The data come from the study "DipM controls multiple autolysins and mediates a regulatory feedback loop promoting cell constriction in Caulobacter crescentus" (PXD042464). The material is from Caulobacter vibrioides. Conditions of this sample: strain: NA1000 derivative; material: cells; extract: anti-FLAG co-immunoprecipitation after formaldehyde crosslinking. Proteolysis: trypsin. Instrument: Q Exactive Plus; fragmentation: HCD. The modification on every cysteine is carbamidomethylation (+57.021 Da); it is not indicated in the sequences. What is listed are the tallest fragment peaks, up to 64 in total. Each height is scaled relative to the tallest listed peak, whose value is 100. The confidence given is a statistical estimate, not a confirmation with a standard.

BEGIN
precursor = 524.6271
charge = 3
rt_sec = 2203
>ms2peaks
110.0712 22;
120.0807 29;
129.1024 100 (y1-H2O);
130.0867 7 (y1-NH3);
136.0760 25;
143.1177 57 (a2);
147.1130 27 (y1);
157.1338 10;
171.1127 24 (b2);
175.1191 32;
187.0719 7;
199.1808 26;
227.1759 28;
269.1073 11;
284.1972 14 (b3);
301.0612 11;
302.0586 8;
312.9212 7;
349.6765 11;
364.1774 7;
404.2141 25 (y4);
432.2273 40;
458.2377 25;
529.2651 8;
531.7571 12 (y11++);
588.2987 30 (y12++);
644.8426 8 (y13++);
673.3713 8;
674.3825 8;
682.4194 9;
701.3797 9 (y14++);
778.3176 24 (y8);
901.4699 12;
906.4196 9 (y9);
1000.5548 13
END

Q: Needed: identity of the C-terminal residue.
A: It is lysine (K).

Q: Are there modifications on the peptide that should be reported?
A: Negative.

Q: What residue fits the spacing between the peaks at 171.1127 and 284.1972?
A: Gap 113.0845: leucine or isoleucine (L/I), residue mass 113.0841.

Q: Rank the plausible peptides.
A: GLLIIGVKGDSDAGEK - 99%

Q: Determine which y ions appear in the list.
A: y1, y4, y8, y9, y11, y12, y13 and y14.